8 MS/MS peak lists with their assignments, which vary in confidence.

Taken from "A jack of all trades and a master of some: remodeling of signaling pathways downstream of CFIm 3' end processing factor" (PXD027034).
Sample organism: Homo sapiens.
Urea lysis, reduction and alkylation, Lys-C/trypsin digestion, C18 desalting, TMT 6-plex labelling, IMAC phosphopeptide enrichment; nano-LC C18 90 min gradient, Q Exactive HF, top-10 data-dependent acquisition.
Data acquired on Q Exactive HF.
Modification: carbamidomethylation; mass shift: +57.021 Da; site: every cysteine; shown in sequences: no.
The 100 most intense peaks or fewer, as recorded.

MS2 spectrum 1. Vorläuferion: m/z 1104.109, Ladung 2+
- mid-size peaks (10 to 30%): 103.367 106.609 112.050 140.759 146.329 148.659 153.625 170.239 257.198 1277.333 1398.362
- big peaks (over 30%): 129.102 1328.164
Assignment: unassigned

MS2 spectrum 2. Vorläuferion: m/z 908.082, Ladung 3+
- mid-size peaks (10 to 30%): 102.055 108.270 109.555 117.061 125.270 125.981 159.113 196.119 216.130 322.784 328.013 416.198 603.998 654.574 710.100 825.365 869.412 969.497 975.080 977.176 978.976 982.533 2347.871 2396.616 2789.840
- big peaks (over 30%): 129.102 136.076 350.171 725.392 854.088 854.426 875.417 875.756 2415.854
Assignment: no confident match

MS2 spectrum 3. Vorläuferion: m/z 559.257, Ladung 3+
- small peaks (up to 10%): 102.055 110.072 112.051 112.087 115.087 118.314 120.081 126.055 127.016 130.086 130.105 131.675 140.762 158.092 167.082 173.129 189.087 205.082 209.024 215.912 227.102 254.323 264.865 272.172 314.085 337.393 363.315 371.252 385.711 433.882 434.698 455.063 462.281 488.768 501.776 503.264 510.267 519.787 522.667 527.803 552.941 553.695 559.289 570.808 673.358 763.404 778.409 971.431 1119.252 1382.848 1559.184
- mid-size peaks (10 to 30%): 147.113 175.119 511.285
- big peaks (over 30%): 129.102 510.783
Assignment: not identified

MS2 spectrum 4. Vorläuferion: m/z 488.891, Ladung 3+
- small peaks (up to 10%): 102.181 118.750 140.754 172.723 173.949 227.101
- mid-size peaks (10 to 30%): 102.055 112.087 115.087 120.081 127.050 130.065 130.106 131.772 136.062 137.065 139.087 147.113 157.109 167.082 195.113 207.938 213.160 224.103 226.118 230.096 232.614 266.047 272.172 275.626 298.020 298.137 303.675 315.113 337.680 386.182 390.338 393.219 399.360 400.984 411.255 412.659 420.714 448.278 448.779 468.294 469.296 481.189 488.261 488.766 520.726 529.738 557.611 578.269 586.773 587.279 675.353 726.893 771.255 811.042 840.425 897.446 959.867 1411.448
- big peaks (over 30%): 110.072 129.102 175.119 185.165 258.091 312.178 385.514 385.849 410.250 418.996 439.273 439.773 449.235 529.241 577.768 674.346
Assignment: VLPCGPS[+79.9663]PQHHR
Confidence: 99%
Explained peaks:
imm. H 110.07
imm. R-NH3 112.09
y1-H2O 157.11
y1 175.12
a2 185.17
b2 213.16
y2 312.18
int. PCG 315.11
y5^2 337.68
y6-NH3^2 412.66
y7-H3PO4^2 420.71
y3 449.24
y9-H3PO4^2 529.24
y9-H3PO4^2 iso1 529.74
y10-H3PO4^2 577.77
y10-H3PO4^2 iso1 578.27
y5 674.35
y5 iso1 675.35
y7-H3PO4 840.43
y8-H3PO4 897.45

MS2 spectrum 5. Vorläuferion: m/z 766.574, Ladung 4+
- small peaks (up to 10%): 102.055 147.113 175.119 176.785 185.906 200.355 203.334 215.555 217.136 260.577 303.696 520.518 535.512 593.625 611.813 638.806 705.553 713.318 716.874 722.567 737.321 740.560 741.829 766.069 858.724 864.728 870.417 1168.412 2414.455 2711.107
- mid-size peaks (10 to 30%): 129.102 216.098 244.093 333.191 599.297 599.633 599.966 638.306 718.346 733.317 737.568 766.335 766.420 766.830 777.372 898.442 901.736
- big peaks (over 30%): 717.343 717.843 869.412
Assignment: no peptide assigned

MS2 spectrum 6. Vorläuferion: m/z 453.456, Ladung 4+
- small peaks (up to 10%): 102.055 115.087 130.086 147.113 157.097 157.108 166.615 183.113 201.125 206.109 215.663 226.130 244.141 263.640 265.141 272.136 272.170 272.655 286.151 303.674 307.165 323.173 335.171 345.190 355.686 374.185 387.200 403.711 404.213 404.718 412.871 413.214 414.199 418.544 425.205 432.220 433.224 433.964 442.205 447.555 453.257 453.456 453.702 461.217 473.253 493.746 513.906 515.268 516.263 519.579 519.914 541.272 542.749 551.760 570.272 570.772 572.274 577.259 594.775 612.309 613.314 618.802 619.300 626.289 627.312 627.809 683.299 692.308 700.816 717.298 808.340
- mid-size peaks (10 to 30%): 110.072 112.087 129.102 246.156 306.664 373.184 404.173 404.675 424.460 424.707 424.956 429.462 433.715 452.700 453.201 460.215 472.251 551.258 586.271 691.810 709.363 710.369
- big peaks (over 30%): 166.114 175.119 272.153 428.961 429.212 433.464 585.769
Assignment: RSESPCLRDS[+79.9663]PDRR
Confidence: 99%
Explained peaks:
imm. E 102.06
imm. R-NH3 112.09
y1-H2O 157.11
y2^2 166.11
y2^2 iso1 166.62
y1 175.12
b2-H2O 226.13
b2 244.14
y4-NH3^2 263.64
int. RD 272.14
y4^2 272.15
y4^2 iso1 272.66
y5-H3PO4^2 306.66
y5-H3PO4^2 iso1 307.17
a3 345.19
b3 373.18
b3 iso1 374.19
prec-H3PO4^4 428.96
prec-H3PO4^4 iso1 429.21
prec-H3PO4^4 iso2 429.46
a4 432.22
b4-H2O 442.21
prec^4 453.46
prec^4 iso1 453.70
b4 460.22
b4 iso1 461.22
b8^2 493.75
b9-NH3^2 542.75
b9^2 551.26
b9^2 iso1 551.76
b10-H3PO4^2 585.77
b10-H3PO4^2 iso1 586.27
y10-H3PO4^2 627.31
y10-H3PO4^2 iso1 627.81
b12-H3PO4^2 691.81
b12-H3PO4^2 iso1 692.31
b6 717.30

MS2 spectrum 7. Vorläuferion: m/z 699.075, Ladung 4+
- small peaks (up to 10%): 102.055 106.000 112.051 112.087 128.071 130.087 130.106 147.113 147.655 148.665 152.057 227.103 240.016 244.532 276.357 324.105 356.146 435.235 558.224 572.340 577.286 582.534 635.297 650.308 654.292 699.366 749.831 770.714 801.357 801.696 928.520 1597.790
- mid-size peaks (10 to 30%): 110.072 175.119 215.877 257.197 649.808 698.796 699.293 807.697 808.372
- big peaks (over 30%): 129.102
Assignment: unassigned

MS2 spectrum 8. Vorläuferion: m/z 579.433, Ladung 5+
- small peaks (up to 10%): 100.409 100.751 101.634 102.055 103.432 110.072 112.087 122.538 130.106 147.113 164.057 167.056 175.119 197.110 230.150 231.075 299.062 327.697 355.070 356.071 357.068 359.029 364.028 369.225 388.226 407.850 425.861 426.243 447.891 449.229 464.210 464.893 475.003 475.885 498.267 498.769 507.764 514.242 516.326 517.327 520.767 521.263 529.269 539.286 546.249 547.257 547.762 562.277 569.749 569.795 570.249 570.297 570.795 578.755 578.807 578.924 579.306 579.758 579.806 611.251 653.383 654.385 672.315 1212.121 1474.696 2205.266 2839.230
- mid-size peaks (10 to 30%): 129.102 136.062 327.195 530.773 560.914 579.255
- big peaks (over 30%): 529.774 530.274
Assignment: not identified